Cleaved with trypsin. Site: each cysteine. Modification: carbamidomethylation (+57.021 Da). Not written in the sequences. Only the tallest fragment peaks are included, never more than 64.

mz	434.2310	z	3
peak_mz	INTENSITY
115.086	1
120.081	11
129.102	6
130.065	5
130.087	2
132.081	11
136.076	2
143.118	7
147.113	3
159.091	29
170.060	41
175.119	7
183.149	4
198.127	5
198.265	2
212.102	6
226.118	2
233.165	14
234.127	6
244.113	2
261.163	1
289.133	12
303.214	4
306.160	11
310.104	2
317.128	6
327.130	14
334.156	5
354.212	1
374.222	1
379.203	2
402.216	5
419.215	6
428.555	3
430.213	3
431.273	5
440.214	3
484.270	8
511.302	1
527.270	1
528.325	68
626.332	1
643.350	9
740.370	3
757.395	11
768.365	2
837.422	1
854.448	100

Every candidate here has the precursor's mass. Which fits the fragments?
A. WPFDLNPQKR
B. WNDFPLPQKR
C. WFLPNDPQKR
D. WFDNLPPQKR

Answer: C
Series b and y, matched ions: 4 for A, 4 for B, 10 for C and 6 for D.

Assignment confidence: confident, 99%
Fragment assignments: y7 854.448, y4 528.325, imm W 159.091, internal-FL-CO 233.165, internal-PND 327.130, imm F 120.081, y6 757.395, a2 306.160, y5 643.350, y8++ 484.270, y1 175.119, y7-NH3++ 419.215, internal-PN 212.102, b2 334.156, y3 431.273, y2 303.214, internal-LPND 440.214, prec-NH3+++ 428.555, y6-NH3 740.370, y6++ 379.203, internal-PQ 226.118, y7-NH3 837.422, internal-FL 261.163, y4-NH3 511.302, internal-PQK 354.212, y5-NH3 626.332